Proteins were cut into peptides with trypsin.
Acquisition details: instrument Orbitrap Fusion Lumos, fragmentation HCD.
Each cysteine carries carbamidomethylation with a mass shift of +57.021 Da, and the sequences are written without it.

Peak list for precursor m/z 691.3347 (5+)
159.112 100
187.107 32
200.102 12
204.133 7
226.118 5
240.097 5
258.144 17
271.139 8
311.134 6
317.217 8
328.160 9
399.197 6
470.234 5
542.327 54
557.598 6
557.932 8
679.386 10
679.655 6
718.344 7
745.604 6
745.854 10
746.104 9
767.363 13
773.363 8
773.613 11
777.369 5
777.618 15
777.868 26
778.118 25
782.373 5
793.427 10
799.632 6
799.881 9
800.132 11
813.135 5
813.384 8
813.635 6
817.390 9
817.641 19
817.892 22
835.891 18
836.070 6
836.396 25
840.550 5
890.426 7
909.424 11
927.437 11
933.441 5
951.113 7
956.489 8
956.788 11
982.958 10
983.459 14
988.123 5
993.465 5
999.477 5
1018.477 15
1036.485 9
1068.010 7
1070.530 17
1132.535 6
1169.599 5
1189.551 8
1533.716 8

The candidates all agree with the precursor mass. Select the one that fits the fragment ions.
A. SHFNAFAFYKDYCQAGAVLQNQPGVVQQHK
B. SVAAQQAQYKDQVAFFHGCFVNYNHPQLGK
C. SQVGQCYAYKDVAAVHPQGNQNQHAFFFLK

B, SVAAQQAQYKDQVAFFHGCFVNYNHPQLGK. b and y ions that find a matching peak: 0 for A, 24 for B and 2 for C.

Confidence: near certain, 99%
Peak annotations:
159.112 y3++
187.107 b2
200.102 int AQ
204.133 y2
226.118 int PQ
258.144 b3
271.139 int AAQ
317.217 y3
328.160 int AQQ
399.197 int AAQQ
470.234 y8-NH3++
542.327 y5
557.598 y14+++
557.932 y14+++ 13C
679.386 y6
767.363 y13++
793.427 y7
835.891 y14++
836.070 y21+++
836.396 y14++ 13C
890.426 y22+++
909.424 y15++
956.489 y8
956.788 y24+++
982.958 y16++
983.459 y16++ 13C
999.477 y25+++
1018.477 y17++
1068.010 y18++
1070.530 y9
1169.599 y10
1189.551 y20++
1533.716 y13